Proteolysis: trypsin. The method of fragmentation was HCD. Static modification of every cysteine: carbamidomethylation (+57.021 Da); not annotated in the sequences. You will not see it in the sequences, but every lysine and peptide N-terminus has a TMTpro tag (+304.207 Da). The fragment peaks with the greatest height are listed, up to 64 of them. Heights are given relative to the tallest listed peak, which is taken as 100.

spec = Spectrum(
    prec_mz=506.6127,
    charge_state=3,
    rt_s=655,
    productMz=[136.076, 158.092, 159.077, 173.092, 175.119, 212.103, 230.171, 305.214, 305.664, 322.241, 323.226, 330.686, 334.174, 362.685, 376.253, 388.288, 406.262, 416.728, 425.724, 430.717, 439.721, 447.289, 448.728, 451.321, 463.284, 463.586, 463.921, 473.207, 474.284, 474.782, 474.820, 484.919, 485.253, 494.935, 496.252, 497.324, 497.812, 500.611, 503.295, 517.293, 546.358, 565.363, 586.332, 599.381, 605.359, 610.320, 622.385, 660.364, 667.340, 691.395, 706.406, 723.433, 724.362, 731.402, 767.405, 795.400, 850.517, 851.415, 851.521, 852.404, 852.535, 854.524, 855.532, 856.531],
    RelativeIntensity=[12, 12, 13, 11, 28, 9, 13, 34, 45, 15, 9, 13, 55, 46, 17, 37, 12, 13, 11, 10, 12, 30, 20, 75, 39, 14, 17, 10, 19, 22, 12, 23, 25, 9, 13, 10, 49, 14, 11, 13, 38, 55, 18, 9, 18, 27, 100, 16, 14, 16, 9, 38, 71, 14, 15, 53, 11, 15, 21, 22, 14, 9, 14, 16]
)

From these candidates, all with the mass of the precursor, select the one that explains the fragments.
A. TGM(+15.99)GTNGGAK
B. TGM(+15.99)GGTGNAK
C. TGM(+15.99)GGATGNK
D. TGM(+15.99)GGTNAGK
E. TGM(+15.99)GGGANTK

Answer: C, TGM(+15.99)GGATGNK.

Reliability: very high
What each peak is:
| m/z | ion |
|---|---|
| 451.321 | y1 |
| 565.363 | y2 |
| 622.385 | y3 |
| 723.433 | y4 |
| 406.262 | b1 |
| 463.284 | b2 |
| 610.320 | b3 |
| 667.340 | b4 |
| 724.362 | b5 |
| 795.400 | b6 |
| 605.359 | y3-NH3 |
| 706.406 | y4-NH3 |
| 660.364 | b5-CH4SO |
| 731.402 | b6-CH4SO |
| 767.405 | a6 |
| 500.611 | parent-H2O+++ |
| 305.214 | tag ion |